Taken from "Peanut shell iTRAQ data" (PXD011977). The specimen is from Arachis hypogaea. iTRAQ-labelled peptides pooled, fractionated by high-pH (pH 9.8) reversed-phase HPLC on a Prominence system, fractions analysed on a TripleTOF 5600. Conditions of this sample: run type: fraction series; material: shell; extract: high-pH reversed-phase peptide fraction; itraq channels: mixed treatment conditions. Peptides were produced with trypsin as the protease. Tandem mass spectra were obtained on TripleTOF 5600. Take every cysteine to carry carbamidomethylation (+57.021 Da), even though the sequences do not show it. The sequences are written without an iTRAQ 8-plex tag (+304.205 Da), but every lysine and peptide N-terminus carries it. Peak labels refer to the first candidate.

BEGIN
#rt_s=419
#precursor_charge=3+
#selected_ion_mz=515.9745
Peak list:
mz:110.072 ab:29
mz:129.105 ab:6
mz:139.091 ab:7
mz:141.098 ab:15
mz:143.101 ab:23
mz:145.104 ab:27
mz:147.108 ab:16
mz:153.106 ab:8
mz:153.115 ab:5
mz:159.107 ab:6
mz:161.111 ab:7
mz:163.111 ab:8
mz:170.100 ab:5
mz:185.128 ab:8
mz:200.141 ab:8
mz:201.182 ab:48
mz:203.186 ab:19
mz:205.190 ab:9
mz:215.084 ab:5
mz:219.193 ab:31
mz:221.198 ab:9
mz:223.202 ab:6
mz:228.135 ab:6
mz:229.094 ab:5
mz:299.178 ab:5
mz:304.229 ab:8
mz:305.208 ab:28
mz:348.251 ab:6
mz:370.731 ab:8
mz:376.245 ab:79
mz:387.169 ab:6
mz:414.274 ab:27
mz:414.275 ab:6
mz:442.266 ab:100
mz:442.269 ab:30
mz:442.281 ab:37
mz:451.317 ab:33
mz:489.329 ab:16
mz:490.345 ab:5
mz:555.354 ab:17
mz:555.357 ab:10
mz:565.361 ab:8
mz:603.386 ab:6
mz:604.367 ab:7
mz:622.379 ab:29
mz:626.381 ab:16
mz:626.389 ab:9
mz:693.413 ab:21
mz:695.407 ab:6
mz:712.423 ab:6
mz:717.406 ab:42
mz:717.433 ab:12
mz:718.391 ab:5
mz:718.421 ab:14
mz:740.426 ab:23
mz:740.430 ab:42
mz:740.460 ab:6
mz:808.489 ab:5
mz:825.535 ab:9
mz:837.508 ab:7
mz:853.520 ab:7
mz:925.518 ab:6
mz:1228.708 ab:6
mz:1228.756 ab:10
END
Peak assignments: y1 +K at 451.317, y2 +N at 565.361, y3 +G at 622.379, y4 +A at 693.413, b1 +H at 442.269, b2 +I at 555.357, b3 +A at 626.389, b4 +N at 740.430, b5 +I at 853.520, y3-H2O at 604.367, a1 at 414.275, imm. H at 110.072
Assignment: HIANIAGNK
Confidence: 50%
Competing matches: HIANLAGNK (50%)
Leucine and isoleucine cannot be told apart here.